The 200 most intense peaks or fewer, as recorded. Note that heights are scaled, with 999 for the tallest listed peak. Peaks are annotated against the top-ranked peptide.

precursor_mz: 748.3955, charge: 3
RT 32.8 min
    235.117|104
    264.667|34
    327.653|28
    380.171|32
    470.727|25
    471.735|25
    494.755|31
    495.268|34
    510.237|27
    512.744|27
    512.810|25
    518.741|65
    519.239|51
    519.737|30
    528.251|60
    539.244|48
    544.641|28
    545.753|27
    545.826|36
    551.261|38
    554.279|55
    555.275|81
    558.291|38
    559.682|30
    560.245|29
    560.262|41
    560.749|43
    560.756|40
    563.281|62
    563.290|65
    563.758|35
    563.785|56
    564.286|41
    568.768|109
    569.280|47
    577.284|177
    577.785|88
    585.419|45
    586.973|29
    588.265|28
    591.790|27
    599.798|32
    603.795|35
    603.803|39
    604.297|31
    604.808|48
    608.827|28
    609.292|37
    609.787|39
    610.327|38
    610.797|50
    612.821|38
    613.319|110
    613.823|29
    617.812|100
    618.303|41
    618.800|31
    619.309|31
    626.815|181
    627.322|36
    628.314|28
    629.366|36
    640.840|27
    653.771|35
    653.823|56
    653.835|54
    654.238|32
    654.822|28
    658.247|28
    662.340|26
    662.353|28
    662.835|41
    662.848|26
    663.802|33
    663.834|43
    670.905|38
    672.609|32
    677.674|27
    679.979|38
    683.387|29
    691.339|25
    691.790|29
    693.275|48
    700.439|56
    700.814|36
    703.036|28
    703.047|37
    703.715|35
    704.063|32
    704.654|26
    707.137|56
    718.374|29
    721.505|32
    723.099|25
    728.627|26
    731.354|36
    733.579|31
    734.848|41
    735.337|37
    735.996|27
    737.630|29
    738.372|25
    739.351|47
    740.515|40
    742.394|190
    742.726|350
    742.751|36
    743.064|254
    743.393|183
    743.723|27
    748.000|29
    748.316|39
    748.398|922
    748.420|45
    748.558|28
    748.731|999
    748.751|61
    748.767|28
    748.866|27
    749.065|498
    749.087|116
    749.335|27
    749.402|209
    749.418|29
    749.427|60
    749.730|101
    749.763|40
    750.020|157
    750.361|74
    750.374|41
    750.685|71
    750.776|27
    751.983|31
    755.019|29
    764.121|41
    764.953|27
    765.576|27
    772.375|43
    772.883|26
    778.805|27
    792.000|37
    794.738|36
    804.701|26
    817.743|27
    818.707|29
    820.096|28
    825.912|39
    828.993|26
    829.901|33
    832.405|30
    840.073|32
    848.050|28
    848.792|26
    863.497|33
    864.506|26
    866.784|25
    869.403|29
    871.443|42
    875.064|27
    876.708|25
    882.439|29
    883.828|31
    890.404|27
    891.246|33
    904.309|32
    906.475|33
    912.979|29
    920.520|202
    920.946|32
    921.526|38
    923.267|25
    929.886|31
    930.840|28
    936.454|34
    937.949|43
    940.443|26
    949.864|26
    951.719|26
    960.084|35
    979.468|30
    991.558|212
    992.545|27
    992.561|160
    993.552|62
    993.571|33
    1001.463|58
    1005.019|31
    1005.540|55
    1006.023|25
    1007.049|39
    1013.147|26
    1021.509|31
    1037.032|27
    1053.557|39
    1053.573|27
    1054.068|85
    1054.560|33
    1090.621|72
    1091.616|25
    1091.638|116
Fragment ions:
748.731	p^3 M+1
748.398	p^3
742.726	p-NH3^3
743.064	p-NH3^3 M+1
991.558	y9
920.520	y8
742.394	p-H2O^3
743.393	p-NH3^3 M+2
626.815	b10^2
577.284	b9^2
992.561	y9 M+1
568.768	b9-NH3^2
235.117	b2
617.812	b10-H2O^2
577.785	b9^2 M+1
1090.621	y10
518.741	b8-H2O^2
700.439	y6
653.823	b11-NH3^2
519.239	b8-H2O^2 M+1
585.419	y5
772.375	b13^2
618.303	b10-NH3^2
1053.557	y18^2
921.526	y8 M+1
545.826	y10^2
627.322	b10^2 M+1
829.901	b14^2
993.571	y9 M+2
863.497	y7
380.171	b3-H2O
1005.019	y17^2
618.800	b10-NH3^2 M+1
519.737	b8-H2O^2 M+2
743.723	p-NH3^3 M+3
772.883	b13^2 M+1
940.443	b7
662.340	b11^2
662.848	b11^2 M+1
864.506	y7 M+1
1091.616	y10 M+1
470.727	b7^2
Assignment: HPYWNKNNVVAGYDIALLR
Reliability: probable
Alternatives: none
Mods: none
Formula: C104H155N29O27
Monoisotopic mass: 2242.1647 Da
Mass error: -0.0 ppm
Protein match: Chymotrypsin-like elastase family member 1 (Cela1, Q91X79)
Neutral mass: 2242.165 Da
Order taken from the database: Y3-N7, N8-V9, I15-R19

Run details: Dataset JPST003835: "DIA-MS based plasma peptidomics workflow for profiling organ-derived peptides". The sample material stems from Mus musculus. Sample conditions: material: pancreas; extract: endogenous peptide extract. The peptides went into the measurement without being digested by a protease. Data were collected on timsTOF HT.